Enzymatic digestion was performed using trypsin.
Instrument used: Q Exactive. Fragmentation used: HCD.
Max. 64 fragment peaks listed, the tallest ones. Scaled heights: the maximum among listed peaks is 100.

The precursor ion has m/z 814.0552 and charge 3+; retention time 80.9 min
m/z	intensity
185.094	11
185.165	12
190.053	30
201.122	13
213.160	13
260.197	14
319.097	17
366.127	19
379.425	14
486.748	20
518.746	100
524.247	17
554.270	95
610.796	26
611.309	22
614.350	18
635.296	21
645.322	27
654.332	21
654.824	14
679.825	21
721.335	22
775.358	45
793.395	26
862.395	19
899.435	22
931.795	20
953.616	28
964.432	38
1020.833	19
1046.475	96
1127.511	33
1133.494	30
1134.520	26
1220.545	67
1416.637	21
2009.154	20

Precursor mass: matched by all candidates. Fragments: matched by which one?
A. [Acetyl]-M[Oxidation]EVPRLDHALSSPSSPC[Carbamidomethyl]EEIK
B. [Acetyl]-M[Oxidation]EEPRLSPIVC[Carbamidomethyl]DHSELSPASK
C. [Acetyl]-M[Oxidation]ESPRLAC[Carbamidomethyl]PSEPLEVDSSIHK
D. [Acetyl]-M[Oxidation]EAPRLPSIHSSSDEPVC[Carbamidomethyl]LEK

[Acetyl]-M[Oxidation]EVPRLDHALSSPSSPC[Carbamidomethyl]EEIK, choice A.

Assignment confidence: very strong
What each peak is: 185.094: internal-SP, 190.053: b(1), 201.122: internal-LS, 260.197: y(2), 319.097: b(2), 518.746: b(8)²⁺, 554.270: b(9)²⁺, 610.796: b(10)²⁺, 645.322: b(11)-H2O²⁺, 654.332: b(11)²⁺, 775.358: y(6), 862.395: y(7), 899.435: b(7), 1046.475: y(9), 1133.494: y(10), 1220.545: y(11)